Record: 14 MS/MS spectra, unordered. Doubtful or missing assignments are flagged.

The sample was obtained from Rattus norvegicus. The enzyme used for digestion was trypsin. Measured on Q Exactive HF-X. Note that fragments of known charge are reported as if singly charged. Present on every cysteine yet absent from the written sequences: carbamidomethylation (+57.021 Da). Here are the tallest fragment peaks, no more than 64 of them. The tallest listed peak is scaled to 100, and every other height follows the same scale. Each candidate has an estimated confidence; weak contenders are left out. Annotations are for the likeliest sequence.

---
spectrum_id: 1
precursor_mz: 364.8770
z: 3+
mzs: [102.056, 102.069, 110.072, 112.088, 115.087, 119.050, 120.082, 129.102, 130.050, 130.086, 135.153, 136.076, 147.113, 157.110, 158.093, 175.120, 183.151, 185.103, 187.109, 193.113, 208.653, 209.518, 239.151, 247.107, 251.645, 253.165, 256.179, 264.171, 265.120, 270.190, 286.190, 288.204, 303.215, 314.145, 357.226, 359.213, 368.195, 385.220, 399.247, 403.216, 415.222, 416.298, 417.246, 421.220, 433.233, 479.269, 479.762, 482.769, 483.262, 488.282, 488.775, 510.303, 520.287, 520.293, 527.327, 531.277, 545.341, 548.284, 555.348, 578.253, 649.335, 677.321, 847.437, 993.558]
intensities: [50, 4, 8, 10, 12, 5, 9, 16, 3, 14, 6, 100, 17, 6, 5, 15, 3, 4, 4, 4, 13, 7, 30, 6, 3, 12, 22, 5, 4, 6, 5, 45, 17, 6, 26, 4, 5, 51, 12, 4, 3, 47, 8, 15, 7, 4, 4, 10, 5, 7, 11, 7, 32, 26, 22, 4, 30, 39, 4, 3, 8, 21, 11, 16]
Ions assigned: imm(Y) 136.076; b3 385.220; imm(E) 102.056; y3 416.298; b4 548.284; a4 520.287; b2-NH3 239.151; y4 545.341; a3 357.226; y4-H2O 527.327; b2 256.179; b5 677.321; y2 303.215; y1 147.113; y1-H2O 129.102; y7 993.558; y1-NH3 130.086; y3++ 208.653; imm(R-NH3) 112.088; a5 649.335; int LR 270.190; y2-NH3 286.190; b3-NH3 368.195; y4-H2O++ 264.171; b3++ 193.113; int REYE 578.253
Assignment: VREYELRK
Est. probability: 99%
Modified residues: none
Calculated mass: 1091.6087 Da

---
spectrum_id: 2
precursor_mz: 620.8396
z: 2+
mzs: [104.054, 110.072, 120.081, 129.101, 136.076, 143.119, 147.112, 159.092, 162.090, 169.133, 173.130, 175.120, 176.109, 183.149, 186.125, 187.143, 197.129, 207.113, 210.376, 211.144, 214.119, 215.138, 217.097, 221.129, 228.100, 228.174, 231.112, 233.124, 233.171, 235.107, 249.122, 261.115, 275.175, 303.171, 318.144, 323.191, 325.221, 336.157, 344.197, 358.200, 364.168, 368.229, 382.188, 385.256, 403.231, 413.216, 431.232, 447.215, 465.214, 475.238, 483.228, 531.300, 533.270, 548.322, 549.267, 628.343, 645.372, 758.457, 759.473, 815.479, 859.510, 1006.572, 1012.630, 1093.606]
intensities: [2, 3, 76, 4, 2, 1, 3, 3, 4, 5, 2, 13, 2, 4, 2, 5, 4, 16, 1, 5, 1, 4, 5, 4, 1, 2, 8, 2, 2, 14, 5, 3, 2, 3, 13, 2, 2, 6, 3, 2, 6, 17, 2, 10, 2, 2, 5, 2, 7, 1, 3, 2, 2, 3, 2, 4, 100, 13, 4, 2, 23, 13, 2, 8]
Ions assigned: y5 645.372; imm(F) 120.081; y7 859.510; y3-NH3 368.229; a2 207.113; b2 235.107; int SFT-H2O 318.144; y6 758.457; y8 1006.572; y1 175.120; y3 385.256; y9 1093.606; int FT-H2O 231.112; b4-H2O 465.214; int SFT 336.157; b3-H2O 364.168; b2-H2O 217.097; int LP 211.144; int FT 249.122; int TL-CO 187.143; int TL-H2O 197.129; int FT-CO 221.129; y5-NH3 628.343; int TL 215.138; int LP-CO 183.149; b4 483.228; y4 548.322; y5++ 323.191; y4-NH3 531.300; imm(Y) 136.076
Assignment: FSFTLPYPLR
Est. probability: 99%
Modified residues: none
Calculated mass: 1239.6652 Da

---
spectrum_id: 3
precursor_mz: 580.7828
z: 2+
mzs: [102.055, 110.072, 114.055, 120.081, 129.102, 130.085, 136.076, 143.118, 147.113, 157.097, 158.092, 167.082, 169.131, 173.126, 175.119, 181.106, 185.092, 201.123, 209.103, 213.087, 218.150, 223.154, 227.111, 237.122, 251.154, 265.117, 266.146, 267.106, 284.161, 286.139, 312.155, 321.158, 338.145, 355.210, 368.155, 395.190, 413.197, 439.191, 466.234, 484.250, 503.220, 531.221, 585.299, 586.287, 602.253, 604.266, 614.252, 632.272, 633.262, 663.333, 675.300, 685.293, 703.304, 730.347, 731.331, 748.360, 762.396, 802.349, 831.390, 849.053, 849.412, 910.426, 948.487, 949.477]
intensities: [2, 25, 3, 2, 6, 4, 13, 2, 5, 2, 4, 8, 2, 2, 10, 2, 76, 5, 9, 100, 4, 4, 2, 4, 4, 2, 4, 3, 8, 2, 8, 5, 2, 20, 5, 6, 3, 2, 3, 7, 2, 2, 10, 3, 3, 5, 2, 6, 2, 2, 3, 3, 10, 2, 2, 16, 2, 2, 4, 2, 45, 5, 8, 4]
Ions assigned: no assignments
Assignment: no peptide assigned

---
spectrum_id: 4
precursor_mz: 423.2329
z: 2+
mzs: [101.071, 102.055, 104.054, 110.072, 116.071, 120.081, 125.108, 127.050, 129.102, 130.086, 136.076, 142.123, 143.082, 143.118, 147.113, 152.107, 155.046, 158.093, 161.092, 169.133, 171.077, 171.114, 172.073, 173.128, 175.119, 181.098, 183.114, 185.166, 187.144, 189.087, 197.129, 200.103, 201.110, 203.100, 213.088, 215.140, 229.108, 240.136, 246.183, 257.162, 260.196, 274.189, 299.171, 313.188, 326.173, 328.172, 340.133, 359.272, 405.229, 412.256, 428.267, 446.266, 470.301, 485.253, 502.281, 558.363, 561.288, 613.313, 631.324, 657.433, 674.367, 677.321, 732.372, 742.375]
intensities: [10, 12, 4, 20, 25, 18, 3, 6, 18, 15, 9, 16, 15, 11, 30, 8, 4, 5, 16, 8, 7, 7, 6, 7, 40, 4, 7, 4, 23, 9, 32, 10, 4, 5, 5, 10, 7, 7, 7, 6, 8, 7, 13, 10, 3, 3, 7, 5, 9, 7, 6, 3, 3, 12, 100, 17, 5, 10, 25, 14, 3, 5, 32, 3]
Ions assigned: y4 502.281; y1 175.119; y6 732.372; b2-H2O 197.129; y5 631.324; a2 187.144; y4-NH3 485.253; imm(E) 102.055; y5-H2O 613.313; b2 215.140; y3 405.229; y2 274.189; y2-NH3 257.162; y1-NH3 158.093; imm(M) 104.054; int PMV 328.172; b3-H2O 326.173
Assignment: LTEPMVR
Est. probability: 98%
Modified residues: none
Calculated mass: 844.4477 Da

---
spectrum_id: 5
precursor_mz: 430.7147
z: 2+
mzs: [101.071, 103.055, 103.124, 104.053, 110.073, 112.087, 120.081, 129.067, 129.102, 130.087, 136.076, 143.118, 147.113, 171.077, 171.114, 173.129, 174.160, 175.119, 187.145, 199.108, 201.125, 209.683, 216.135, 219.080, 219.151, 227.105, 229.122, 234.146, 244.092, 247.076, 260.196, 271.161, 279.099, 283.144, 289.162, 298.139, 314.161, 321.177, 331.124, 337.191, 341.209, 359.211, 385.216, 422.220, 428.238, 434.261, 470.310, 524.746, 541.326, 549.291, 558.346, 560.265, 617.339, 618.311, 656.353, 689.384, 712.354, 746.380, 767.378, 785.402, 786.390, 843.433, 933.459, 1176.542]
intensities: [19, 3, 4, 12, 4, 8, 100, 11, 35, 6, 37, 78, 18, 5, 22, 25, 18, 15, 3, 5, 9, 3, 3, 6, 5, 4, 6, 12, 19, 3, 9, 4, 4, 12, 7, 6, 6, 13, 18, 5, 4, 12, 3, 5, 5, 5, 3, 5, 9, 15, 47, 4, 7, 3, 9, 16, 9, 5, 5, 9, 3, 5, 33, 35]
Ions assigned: imm(F) 120.081; imm(Y) 136.076; y1-H2O 129.102; y1 147.113; y5 549.291; y3 321.177; a2 283.144; y2 234.146; y6 712.354; y1-NH3 130.087; y4 434.261; y2-H2O 216.135
Assignment: FYDLSSK with an M+1 precursor
Est. probability: 90%
Modified residues: none
Calculated mass: 858.4123 Da

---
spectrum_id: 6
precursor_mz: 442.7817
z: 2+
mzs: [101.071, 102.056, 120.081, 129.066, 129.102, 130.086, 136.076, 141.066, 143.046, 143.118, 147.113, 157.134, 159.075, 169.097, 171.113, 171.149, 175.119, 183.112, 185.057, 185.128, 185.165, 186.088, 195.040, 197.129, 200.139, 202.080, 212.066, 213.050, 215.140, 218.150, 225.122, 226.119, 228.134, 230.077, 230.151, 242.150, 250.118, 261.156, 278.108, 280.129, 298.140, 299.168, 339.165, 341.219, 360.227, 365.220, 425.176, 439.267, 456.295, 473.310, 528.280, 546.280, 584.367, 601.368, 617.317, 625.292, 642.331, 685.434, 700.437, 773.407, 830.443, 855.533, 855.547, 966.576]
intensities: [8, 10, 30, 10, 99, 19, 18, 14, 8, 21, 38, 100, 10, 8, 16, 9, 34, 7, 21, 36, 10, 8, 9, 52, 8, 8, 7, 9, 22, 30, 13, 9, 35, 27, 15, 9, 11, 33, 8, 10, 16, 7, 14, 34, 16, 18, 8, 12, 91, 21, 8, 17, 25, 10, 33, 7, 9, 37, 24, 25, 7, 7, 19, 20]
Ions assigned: a2 157.134; y1-H2O 129.102; y1 147.113; b2 185.128; int IVQ 341.219; y2 261.156; y6 700.437; y4 473.310; y1-NH3 130.086; y3 360.227; y5 601.368; imm(Q) 101.071
Assignment: AIVQLVNK
Est. probability: 95%
Modified residues: none
Calculated mass: 883.5491 Da

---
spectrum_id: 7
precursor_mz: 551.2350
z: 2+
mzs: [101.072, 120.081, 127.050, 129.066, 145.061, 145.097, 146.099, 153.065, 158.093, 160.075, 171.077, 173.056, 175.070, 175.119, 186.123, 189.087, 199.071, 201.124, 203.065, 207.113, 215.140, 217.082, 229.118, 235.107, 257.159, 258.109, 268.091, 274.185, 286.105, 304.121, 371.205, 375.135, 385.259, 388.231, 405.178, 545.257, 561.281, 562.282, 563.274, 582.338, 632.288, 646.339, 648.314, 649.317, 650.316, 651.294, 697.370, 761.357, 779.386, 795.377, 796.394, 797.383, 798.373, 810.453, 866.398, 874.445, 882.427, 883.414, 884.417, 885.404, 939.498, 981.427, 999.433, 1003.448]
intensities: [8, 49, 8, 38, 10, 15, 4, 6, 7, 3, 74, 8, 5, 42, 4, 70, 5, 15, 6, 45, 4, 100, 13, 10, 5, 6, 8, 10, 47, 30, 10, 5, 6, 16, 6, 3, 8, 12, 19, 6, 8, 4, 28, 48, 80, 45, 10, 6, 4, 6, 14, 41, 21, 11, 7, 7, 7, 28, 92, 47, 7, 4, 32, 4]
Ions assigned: no assignments
Assignment: none found

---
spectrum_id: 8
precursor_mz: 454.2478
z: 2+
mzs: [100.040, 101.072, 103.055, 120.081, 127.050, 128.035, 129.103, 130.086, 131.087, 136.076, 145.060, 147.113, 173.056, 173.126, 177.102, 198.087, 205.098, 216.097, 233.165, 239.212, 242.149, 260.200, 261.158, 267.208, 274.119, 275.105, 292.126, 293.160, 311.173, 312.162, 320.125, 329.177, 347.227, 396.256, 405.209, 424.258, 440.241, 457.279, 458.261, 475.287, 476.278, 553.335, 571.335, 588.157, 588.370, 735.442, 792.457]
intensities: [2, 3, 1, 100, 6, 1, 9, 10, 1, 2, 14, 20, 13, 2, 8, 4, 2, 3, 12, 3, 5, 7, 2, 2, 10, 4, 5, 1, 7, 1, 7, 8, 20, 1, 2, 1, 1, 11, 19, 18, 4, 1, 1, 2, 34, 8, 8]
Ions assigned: no assignments
Assignment: no reliable match

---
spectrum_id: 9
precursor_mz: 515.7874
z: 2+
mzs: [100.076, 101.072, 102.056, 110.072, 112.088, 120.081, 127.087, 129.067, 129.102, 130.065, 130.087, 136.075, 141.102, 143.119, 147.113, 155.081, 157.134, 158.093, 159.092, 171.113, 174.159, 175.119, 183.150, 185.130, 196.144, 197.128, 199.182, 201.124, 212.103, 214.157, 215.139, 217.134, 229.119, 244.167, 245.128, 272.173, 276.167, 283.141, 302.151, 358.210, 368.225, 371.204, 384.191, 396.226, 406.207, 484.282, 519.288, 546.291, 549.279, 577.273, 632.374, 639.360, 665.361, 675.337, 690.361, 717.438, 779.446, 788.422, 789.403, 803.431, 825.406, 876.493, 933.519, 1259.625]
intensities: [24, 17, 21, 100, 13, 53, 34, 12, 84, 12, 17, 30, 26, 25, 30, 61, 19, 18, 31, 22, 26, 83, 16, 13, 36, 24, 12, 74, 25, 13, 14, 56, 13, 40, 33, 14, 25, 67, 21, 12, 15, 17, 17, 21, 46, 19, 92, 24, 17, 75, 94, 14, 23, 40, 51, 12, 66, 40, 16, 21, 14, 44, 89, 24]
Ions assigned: no assignments
Assignment: unidentified

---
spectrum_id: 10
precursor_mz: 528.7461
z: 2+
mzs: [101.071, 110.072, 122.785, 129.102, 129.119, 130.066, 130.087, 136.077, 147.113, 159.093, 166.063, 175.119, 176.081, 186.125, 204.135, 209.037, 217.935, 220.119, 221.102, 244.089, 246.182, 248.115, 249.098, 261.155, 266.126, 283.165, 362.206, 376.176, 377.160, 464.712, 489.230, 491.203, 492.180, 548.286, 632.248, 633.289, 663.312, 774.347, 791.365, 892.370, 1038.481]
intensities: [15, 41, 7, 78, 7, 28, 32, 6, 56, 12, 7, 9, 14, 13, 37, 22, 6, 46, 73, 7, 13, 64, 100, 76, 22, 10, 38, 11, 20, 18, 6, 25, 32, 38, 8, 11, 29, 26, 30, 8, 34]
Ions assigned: no assignments
Assignment: unassigned

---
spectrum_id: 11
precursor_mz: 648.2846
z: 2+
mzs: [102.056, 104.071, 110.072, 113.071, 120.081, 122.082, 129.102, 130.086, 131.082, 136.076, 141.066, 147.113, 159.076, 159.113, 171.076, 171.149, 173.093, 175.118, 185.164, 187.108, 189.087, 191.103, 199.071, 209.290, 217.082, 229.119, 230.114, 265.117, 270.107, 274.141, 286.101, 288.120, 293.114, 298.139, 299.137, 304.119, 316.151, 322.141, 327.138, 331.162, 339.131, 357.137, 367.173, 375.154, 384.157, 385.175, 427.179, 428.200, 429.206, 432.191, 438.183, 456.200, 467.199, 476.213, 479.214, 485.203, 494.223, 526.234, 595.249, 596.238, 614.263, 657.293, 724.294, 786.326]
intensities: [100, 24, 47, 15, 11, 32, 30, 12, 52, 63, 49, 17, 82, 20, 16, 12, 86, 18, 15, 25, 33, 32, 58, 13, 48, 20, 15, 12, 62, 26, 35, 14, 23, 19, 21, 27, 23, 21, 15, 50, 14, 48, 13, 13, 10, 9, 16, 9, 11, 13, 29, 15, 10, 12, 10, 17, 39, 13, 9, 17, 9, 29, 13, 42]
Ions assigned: no assignments
Assignment: no peptide assigned

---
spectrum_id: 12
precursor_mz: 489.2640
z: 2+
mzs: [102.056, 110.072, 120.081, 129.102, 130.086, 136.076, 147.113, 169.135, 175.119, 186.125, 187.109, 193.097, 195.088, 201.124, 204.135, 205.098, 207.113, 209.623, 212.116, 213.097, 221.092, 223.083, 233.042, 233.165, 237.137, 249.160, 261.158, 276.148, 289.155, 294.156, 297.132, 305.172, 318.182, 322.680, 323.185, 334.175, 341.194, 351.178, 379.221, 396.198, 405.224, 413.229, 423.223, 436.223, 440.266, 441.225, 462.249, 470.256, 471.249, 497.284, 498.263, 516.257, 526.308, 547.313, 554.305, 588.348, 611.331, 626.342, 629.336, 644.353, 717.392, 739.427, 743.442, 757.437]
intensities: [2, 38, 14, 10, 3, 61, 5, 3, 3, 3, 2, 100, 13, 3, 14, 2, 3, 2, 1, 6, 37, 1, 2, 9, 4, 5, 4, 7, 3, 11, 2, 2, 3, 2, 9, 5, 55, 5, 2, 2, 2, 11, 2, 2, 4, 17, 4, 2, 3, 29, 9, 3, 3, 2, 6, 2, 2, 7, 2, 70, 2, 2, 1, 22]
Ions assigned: no assignments
Assignment: not identified

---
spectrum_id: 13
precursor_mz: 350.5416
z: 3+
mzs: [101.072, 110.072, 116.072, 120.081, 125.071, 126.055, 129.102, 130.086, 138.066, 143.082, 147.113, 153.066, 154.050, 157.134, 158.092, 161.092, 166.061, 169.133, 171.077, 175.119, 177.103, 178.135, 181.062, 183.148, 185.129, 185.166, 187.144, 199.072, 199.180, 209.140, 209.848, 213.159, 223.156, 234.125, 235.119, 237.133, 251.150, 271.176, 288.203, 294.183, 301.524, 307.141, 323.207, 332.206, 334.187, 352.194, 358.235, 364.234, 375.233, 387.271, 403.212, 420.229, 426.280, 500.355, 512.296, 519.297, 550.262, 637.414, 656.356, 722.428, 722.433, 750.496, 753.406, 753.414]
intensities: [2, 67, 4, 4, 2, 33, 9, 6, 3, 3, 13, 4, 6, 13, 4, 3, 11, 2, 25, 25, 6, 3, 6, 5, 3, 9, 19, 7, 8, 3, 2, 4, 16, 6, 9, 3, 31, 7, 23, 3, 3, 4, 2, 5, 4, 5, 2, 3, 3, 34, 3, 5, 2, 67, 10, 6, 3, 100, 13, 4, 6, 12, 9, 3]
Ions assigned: no assignments
Assignment: no reliable match

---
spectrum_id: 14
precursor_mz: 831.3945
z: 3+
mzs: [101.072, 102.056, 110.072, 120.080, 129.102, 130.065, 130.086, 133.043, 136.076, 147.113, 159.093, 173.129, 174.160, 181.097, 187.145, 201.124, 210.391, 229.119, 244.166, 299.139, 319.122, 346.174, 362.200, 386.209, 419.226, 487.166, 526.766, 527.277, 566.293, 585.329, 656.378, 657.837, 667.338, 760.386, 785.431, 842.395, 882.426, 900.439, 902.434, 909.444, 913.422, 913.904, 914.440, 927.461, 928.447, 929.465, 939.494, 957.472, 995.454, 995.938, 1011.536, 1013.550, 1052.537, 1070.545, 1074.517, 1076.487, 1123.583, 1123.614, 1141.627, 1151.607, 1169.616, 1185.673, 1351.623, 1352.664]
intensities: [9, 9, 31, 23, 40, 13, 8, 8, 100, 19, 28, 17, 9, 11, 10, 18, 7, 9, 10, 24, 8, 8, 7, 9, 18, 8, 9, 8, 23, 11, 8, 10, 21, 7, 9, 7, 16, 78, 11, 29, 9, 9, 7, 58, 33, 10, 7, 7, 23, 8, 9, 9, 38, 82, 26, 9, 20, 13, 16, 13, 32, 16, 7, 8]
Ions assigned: no assignments
Assignment: unknown